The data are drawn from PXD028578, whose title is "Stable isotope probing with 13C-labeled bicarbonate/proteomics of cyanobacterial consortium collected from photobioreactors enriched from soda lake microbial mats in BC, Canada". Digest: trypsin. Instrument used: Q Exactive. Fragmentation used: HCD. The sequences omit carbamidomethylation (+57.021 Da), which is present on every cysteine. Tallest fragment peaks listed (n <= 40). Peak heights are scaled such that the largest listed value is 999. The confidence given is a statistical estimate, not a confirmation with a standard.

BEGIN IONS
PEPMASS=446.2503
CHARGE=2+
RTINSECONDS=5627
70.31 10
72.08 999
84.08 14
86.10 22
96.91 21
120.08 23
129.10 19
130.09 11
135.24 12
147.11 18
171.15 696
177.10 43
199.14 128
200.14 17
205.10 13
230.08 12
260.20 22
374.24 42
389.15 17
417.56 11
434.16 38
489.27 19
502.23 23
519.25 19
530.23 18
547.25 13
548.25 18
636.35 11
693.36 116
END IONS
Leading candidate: VVGFDNIK [99%]
Formula: C41H66N10O12
Calculated mass: 890.4862 Da
Precursor mass error: -0.1 ppm
Matched intensity: 92%
Bond coverage: 5 of 7
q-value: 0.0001
Observed mass: 890.486 Da
Marked peaks: 72.08 (imm. V); 171.15 (a2); 199.14 (b2); 693.36 (y6); 177.10 (int. GF-CO); 374.24 (y3); 434.16 (int. GFDN); 120.08 (imm. F); 260.20 (y2); 86.10 (imm. L/I); 489.27 (y4); 129.10 (y1-H2O); 147.11 (y1); 84.08 (imm. K-NH3); 205.10 (int. GF); 230.08 (int. DN); 130.09 (y1-NH3)